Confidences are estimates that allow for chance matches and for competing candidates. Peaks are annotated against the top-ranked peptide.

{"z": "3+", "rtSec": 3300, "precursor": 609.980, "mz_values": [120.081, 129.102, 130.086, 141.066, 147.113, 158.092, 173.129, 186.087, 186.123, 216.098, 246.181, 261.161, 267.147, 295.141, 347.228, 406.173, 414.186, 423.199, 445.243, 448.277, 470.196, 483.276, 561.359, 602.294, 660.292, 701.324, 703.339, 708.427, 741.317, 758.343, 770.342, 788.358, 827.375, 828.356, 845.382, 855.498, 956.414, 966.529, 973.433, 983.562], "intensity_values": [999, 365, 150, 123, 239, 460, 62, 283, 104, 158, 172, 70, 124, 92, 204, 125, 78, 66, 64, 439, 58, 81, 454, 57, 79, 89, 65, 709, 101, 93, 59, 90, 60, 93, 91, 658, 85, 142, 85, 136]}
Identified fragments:
| m/z | ion |
|---|---|
| 147.113 | y1+ +K |
| 246.181 | y2+ +V |
| 347.228 | y3+ +T |
| 448.277 | y4+ +T |
| 561.359 | y5+ +I |
| 708.427 | y6+ +F |
| 855.498 | y7+ +F |
| 983.562 | y8+ +Q |
| 186.087 | b2+ +NA |
| 701.324 | b7+ |
| 758.343 | b8+ +G |
| 845.382 | b9+ +S |
| 973.433 | b10+ +Q |
| 129.102 | y1-H2O+ |
| 130.086 | y1-NH3+ |
| 966.529 | y8-NH3+ |
| 483.276 | y8-H2O++ |
| 741.317 | b8-NH3+ |
| 827.375 | b9-H2O+ |
| 828.356 | b9-NH3+ |
| 414.186 | b9-H2O++ |
| 956.414 | b10-NH3+ |
| 158.092 | a2+ |
| 186.123 | int GK |
| 216.098 | int TN |
| 261.161 | int FI |
| 120.081 | imm(F) |
Likeliest peptide: NAGKDTNGSQFFITTVK 0.99
Formula: C80H126N22O27 | Matched intensity: 86% | Bonds covered: 11 of 16

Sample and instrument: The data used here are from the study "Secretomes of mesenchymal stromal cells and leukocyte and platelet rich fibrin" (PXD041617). The sample was sourced from Homo sapiens. The study compares the secreted proteome of human bone marrow mesenchymal stromal cells with that of leukocyte- and platelet-rich fibrin, an established growth-factor therapy, in the context of wound healing and regeneration. Conditioned media from three donors per group were analysed by label-free quantitative proteomics, with an additional pooled sample per group. Sample details: material: L-PRF conditioned medium; extract: conditioned medium, 3 kDa ultrafiltration. Proteins were subjected to digestion with trypsin. Instrument and fragmentation method: LTQ Orbitrap Elite, HCD.